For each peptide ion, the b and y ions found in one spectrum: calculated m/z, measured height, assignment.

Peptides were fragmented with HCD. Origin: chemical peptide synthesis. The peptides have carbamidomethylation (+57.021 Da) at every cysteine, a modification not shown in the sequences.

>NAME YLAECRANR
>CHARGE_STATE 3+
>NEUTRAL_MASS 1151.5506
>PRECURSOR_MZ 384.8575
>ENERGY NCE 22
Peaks
277.155, int 6 <b2>
338.669, int 5 <y5^2+>
403.190, int 4 <y6^2+>
438.709, int 100 <y7^2+>
495.251, int 35 <y8^2+>
$$$$

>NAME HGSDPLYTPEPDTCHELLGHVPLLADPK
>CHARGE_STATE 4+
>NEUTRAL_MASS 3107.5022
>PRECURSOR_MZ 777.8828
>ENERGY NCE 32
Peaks
147.113, int 7 <y1>
195.088, int 9 <b2>
244.166, int 100 <y2>
247.603, int 2 <b5^2+>
282.120, int 2 <b3>
304.145, int 2 <b6^2+>
359.193, int 4 <y3>
377.229, int 2 <y7^2+>
385.677, int 6 <b7^2+>
397.147, int 39 <b4>
430.230, int 4 <y4>
436.201, int 8 <b8^2+>
494.199, int 17 <b5>
543.314, int 4 <y5>
607.283, int 69 <b6>
656.398, int 1 <y6>
671.347, int 5 <y18^3+>
746.712, int 3 <y20^3+>
753.004, int 2 <b20^3+>
753.451, int 39 <y7>
770.347, int 33 <b7>
780.395, int 1 <y21^3+>
852.519, int 4 <y8>
871.394, int 19 <b8>
900.477, int 3 <y16^2+>
918.878, int 3 <b16^2+>
957.991, int 1 <y17^2+>
975.420, int 2 <b17^2+>
1006.517, int 21 <y18^2+>
1031.962, int 1 <b18^2+>
1046.599, int 6 <y10>
1060.473, int 3 <b19^2+>
1071.038, int 1 <y19^2+>
1097.490, int 6 <b10>
1119.565, int 13 <y20^2+>
1129.003, int 3 <b20^2+>
1159.683, int 4 <y11>
1170.089, int 2 <y21^2+>
1178.537, int 2 <b21^2+>
1272.767, int 1 <y12>
$$$$

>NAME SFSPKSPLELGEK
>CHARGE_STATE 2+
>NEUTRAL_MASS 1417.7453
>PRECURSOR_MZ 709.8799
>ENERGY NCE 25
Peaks
147.113, int 10 <y1>
235.108, int 24 <b2>
276.155, int 4 <y2>
322.140, int 17 <b3>
333.177, int 14 <y3>
419.193, int 1 <b4>
446.261, int 20 <y4>
500.787, int 7 <y9^2+>
547.287, int 3 <b5>
549.314, int 95 <y10^2+>
572.306, int 2 <b11^2+>
575.304, int 4 <y5>
592.830, int 100 <y11^2+>
634.320, int 9 <b6>
636.827, int 1 <b12^2+>
666.364, int 6 <y12^2+>
785.440, int 23 <y7>
844.456, int 2 <b8>
872.472, int 31 <y8>
973.499, int 11 <b9>
1000.567, int 7 <y9>
1086.583, int 4 <b10>
1097.620, int 31 <y10>
1143.604, int 2 <b11>
1184.652, int 11 <y11>
1272.647, int 7 <b12>
$$$$

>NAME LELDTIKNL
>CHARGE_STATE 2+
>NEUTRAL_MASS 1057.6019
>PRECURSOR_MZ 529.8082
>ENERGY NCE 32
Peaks
132.102, int 7 <y1>
243.134, int 100 <b2>
246.145, int 10 <y2>
356.218, int 11 <b3>
374.240, int 47 <y3>
487.324, int 10 <y4>
588.372, int 17 <y5>
703.398, int 34 <y6>
816.483, int 44 <y7>
927.515, int 11 <b8>
945.525, int 17 <y8>
$$$$

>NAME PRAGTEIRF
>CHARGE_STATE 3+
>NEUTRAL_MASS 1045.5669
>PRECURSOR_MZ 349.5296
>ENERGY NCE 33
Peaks
127.584, int 4 <b2^2+>
163.103, int 4 <b3^2+>
166.086, int 25 <y1>
191.614, int 10 <b4^2+>
254.161, int 63 <b2>
322.187, int 53 <y2>
325.198, int 10 <b3>
382.220, int 65 <b4>
435.271, int 100 <y3>
475.264, int 9 <y8^2+>
483.267, int 25 <b5>
564.314, int 55 <y4>
612.310, int 10 <b6>
722.383, int 3 <y6>
793.420, int 4 <y7>
$$$$